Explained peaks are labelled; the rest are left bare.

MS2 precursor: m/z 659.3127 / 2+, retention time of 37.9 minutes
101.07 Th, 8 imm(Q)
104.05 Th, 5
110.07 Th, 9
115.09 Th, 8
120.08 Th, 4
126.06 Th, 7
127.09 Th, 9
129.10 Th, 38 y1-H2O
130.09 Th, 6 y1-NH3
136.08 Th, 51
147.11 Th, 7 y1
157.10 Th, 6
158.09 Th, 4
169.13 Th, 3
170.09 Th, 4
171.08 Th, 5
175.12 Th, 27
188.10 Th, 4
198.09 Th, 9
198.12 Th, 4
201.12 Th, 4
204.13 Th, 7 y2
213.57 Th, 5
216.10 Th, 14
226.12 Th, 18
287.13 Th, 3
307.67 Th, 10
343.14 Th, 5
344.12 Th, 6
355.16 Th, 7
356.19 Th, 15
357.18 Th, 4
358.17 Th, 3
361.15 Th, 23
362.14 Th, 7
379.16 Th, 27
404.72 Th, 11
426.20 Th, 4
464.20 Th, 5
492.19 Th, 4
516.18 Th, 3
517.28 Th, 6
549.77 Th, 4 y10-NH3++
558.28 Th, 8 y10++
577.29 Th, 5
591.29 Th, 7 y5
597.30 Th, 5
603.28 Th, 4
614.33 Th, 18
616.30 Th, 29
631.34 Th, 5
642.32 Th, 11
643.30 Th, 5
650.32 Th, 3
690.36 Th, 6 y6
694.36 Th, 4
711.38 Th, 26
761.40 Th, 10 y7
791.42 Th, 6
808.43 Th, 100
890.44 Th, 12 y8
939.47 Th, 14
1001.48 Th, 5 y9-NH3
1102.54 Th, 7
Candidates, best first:
#1 SDPQEAVNC(cam)LGK	0.90
Mods: carbamidomethylation on C9
Formula: C53H88N16O21S
Share of listed intensity explained: 17%
Backbone bonds with an ion: 7 of 11
Protein match: Alpha-soluble NSF attachment protein (DPMN_101682, A0A9D4R8J9)
Residues: 93-104
Taxon: Dreissena polymorpha
Precursor neutral mass: 1316.611 Da

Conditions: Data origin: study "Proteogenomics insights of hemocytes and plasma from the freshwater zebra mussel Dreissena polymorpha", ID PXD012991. Sample organism: Dreissena polymorpha. enzyme=trypsin. Tandem mass spectra were obtained on Q Exactive.